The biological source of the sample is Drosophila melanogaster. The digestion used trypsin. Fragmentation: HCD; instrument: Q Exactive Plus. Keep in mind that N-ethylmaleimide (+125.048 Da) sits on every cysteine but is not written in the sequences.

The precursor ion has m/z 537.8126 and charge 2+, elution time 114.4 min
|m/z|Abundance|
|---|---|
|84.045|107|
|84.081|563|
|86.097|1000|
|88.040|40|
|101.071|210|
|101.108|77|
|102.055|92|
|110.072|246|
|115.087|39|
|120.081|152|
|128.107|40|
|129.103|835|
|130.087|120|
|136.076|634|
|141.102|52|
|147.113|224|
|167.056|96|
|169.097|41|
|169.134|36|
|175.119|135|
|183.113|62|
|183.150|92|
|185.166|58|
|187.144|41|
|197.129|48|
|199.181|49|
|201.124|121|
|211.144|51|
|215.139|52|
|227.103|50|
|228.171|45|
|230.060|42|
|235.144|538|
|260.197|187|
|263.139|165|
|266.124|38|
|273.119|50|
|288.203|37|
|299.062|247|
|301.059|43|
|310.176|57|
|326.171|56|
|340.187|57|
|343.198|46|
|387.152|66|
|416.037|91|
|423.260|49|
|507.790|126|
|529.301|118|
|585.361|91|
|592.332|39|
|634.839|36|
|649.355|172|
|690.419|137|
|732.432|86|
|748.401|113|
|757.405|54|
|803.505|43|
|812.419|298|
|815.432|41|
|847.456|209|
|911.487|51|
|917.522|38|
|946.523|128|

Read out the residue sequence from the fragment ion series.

Precursor record: m/z 537.8126 | charge 2+ | neutral mass 1073.611 Da.

y series | from C-terminus | start H2O + H+ (19.018):
y1 147.113: +128.095 = K
y2 260.197: +113.084 = L/I
y? 585.361: +325.164 = a stretch of undetermined residues
y? 732.432: +147.071 = F
y? 847.456: +115.024 = D
y? 946.523: +99.067 = V
Gap from the last y ion to MH+: 128.09 = K

The b series goes from the N-terminus, and its starting value is a proton (1.007):
b2 228.171: +227.164 = tentatively K + V, order unknown
b3 343.198: +115.027 = D
b? 815.432: +472.234 = a stretch of undetermined residues
Gap from the last b ion to MH+ - H2O: 241.18 = tentatively K + L/I, order unknown

That gives KVDF[325.164]LK; these steps do not settle the rest. Each L may be isoleucine.

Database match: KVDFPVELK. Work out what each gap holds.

Gap 325.164 -> PVE (325.164)
The peptide's calculated mass is 1073.612 Da.

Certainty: firm, 99%
Matched peaks: E-H2O immonium (84.05), K-NH3 immonium (84.08), L/I immonium (86.10), D immonium (88.04), a1 (101.11), E immonium (102.06), F immonium (120.08), y1-H2O (129.10), y1-NH3 (130.09), y1 (147.11), b2-NH3 (211.14), b2 (228.17), y2 (260.20), b3-NH3 (326.17), b3 (343.20), prec-NH3^2+ (529.30), y5 (585.36), y6 (732.43), b7 (815.43), y7 (847.46), b8-NH3 (911.49), y8 (946.52)